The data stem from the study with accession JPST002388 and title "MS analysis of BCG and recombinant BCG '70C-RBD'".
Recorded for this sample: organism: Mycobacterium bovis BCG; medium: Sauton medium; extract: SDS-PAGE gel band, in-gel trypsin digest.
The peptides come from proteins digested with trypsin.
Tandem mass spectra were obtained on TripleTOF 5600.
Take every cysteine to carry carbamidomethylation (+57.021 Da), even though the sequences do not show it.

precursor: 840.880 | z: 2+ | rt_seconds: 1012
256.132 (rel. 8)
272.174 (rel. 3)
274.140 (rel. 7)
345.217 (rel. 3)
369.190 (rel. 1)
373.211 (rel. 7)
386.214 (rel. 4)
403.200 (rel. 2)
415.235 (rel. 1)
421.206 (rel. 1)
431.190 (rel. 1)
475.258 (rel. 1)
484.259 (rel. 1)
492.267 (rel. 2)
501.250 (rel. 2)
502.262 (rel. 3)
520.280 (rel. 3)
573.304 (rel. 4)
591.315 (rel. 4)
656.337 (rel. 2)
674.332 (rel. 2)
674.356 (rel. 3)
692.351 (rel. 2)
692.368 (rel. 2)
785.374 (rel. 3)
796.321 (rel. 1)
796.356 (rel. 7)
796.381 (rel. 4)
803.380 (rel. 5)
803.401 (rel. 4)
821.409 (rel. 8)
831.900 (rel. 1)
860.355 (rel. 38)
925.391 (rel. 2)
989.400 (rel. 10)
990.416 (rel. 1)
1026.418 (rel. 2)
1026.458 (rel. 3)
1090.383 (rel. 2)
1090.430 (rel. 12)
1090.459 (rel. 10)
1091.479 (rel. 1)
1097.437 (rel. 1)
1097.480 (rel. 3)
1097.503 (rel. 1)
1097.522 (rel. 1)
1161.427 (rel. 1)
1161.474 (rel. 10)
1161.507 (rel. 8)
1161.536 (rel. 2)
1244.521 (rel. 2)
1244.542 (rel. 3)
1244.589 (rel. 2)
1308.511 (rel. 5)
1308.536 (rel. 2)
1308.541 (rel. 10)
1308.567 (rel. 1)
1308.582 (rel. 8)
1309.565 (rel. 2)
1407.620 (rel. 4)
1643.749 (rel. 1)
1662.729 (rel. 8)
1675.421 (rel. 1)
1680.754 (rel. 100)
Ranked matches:
1. SSVVFATEPM(ox)DDNPR, 99%
Intensity explained: 75%; Cleavages seen: 9 of 14
Peak assignments:
y2	272.174
y3	386.214
y4	501.250
y7	860.355
y8	989.400
y9	1090.459
y10	1161.474
y11	1308.541
y12	1407.620
b3	274.140
b4	373.211
b5	520.280
b6	591.315
b7	692.368
b8	821.409
y3-NH3	369.190
y7-CH4SO	796.356
y8-CH4SO	925.391
y9-CH4SO	1026.458
y10-CH4SO	1097.480
y11-CH4SO	1244.542
b3-H2O	256.132
b5-H2O	502.262
b6-H2O	573.304
b7-H2O	674.356
b8-H2O	803.401
a4	345.217
precursor-H2O^2	831.900
precursor	1680.754
y8+i	990.416
y9+i	1091.479
y11+i	1309.565